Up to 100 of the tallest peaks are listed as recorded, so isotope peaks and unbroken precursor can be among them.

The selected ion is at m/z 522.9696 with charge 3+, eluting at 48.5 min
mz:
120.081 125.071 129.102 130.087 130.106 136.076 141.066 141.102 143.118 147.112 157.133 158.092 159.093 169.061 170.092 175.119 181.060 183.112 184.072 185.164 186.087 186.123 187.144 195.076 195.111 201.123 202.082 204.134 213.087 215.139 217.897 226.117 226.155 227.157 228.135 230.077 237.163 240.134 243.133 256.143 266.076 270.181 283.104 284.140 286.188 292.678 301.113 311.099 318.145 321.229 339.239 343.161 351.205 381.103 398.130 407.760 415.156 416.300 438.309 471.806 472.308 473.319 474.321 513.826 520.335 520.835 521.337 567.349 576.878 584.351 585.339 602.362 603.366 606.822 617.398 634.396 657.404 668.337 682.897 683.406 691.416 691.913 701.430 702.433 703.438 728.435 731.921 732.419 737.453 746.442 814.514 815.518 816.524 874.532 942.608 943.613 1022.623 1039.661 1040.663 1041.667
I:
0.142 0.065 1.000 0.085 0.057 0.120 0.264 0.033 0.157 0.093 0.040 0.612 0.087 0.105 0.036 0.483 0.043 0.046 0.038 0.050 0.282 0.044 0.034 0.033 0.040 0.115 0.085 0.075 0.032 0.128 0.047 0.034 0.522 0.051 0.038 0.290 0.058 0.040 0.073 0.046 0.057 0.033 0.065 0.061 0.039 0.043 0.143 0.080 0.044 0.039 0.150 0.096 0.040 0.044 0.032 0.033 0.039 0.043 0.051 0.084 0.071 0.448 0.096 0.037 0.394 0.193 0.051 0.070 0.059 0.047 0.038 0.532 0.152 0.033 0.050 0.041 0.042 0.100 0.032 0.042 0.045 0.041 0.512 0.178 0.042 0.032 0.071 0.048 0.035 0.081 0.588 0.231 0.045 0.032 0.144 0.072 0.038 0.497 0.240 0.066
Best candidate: NANDLPKLVEGLKR
Reliability: 99%
Modifications: none
Chemical formula: C68H119N21O21
Monoisotopic mass: 1565.8889 Da
Protein match: Elongation factor 2 (cot-3, A0AB34KKW8)
Position in protein: 494-507
Precursor neutral mass: 1565.887 Da
Assigned peaks:
y1+ +R	175.119
y3+ +LK	416.300
y4+ +G	473.319
y4++	237.163
y5+ +E	602.362
y6+ +V	701.430
y7+ +L	814.514
y7++	407.760
y8+ +K	942.608
y8++	471.806
y9+ +P	1039.661
y9++	520.335
y10++ +L	576.878
y11++ +D	634.396
y12++ +N	691.416
b2+ +NA	186.087
b4+ +ND	415.156
y2-NH3+	286.188
y5-H2O+	584.351
y5-NH3+	585.339
y5-H2O++	292.678
y12-NH3++	682.897
b2-NH3+	169.061
b3-NH3+	283.104
b4-NH3+	398.130
a2+	158.092
internal ND-CO	202.082
internal PK	226.155
internal ND	230.077
internal AND	301.113
internal LPK	339.239
internal NDL	343.161
internal PKLV	438.309
internal PKLVE	567.349
internal PK 13C	227.157
y8++ 13C	472.308
y4+ 13C	474.321
y9++ 13C	520.835
y9++ 13C2	521.337
y5+ 13C	603.366
y12++ 13C	691.913
y6+ 13C	702.433
y6+ 13C2	703.438
y7+ 13C	815.518
y7+ 13C2	816.524
y8+ 13C	943.613
y9+ 13C	1040.663
y9+ 13C2	1041.667

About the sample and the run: The peptides result from digestion with trypsin. Acquired on Q Exactive with HCD.